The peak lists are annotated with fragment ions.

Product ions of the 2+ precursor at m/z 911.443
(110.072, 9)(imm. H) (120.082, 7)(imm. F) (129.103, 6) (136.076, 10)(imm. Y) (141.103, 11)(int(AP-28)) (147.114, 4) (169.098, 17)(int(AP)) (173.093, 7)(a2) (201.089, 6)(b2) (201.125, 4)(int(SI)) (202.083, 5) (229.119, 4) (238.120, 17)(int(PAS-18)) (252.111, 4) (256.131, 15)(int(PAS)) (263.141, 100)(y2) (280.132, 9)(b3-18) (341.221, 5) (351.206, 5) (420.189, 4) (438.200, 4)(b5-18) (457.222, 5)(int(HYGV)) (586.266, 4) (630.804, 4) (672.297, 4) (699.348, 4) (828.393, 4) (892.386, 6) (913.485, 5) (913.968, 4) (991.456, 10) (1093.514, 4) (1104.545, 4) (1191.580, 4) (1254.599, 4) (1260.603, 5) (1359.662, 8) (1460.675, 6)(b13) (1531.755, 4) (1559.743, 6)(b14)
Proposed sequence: EAPASIYELEHYGVPF, low, 55%; other, low, 45%
Neutral mass: 1820.871 Da

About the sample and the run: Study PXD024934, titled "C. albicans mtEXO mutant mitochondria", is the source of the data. The sample was prepared from Candida albicans. Sample details: material: isolated mitochondria; extract: FASP trypsin digest. Proteolysis: trypsin. MS2 spectra: HCD, acquired on LTQ Orbitrap Elite.